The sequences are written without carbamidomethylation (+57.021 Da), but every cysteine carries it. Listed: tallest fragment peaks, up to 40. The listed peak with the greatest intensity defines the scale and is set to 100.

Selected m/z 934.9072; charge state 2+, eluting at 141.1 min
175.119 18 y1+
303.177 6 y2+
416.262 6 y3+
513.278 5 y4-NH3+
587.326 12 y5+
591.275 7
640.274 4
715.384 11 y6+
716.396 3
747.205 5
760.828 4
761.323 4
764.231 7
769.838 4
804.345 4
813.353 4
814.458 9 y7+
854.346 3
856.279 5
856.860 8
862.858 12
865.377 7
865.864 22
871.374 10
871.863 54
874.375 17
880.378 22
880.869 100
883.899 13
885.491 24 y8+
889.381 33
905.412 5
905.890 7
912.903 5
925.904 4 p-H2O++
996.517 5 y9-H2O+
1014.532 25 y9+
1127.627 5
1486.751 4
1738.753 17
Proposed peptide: FPSQNDLEAVQGNIQR with an iron(III) ion in place of three protons (+52.911 Da); the site is not settled
Confidence in the match: 0.90
Alternative assignments: none found

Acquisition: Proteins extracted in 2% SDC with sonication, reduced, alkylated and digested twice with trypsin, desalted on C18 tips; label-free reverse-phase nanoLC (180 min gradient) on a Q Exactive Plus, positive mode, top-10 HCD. Sample details: organism: Synechococcus; treatment: cyanophage infection. Proteolysis was carried out with trypsin. Frag. method: HCD.